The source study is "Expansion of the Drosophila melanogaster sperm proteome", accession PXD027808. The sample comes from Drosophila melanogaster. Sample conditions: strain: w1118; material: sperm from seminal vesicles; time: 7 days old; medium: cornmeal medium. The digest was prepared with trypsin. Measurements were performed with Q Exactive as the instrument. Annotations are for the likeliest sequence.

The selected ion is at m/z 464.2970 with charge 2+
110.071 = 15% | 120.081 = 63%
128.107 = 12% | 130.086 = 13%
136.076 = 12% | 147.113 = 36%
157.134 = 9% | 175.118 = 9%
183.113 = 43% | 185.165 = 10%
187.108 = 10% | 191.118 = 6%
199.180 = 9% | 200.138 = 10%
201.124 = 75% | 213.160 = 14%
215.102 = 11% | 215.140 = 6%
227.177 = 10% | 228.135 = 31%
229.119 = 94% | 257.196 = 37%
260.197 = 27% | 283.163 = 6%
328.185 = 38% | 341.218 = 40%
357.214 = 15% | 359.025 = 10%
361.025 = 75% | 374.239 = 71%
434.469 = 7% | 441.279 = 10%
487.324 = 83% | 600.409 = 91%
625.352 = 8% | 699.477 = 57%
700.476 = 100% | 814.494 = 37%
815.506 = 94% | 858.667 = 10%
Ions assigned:
229.119  b2
600.409  y5
487.324  y4
201.124  a2
374.239  y3
699.477  y6
341.218  int LIN
328.185  b3
814.494  y7
147.113  y1
228.135  int IN
260.197  y2
357.214  y3-NH3
213.160  int VL
130.086  y1-NH3
215.102  int DV
185.165  int VL-CO
187.108  int DV-CO
200.138  int IN-CO
227.177  int LI
441.279  b4
199.180  int LI-CO
Leading candidate: LDVLINLK
Conf.: 99%
Formula: C43H78N10O12
Theoretical neutral mass: 926.5801 Da
Matched intensity: 60%
Bonds covered: 7 of 7
Source protein: AT22944p (tous, Q8IHA3)
Organism: Drosophila melanogaster
Measured neutral mass: 926.579 Da
Order taken from the database: none